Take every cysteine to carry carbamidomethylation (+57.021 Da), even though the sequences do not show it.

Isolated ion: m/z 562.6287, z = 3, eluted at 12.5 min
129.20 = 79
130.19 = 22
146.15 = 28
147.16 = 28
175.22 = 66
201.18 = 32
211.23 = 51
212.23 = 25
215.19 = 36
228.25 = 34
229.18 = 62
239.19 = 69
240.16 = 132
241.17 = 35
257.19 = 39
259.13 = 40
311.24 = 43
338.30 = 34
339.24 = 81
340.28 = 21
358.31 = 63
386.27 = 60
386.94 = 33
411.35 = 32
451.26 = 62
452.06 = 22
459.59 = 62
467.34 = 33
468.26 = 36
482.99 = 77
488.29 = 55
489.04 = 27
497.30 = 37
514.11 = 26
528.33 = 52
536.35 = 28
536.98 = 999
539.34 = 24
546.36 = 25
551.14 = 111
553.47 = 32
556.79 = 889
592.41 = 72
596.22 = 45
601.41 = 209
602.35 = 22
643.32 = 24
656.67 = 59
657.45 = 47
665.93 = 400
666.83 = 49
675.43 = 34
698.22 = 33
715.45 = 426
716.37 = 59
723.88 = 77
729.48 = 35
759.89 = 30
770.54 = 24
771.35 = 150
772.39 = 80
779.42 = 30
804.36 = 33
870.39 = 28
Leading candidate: QQVEEPGPPARPPQR
Estimated probability: 99%
PTMs: none
Formula: C72H116N24O23
Theoretical neutral mass: 1684.8645 Da
Mass error: -0.1 ppm
Backbone bonds with an ion: 8 of 14
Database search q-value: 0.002
Precursor neutral mass: 1684.864 Da
Order taken from the database: G7-R11, P12-Q14
Assignments:
mz,ion
175.22,y1 +R
497.30,y4 +PPQ
488.29,y9(2+)
536.98,y10(2+) +P
601.41,y11(2+) +E
665.93,y12(2+) +E
715.45,y13(2+) +V
779.42,y14(2+) +Q
257.19,b2 +QQ
771.35,y14-NH3(2+)
240.16,b2-NH3
339.24,b3-NH3
229.18,a2
556.79,prec-H2O(3+)

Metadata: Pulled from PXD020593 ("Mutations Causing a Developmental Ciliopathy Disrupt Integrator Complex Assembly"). Organisms in this study: Drosophila melanogaster and Homo sapiens. Sample details: strain: S2. The protease here was trypsin. Mass spectrometer: Orbitrap Fusion. Fragment masses are of low resolution, good to about 0.5 m/z.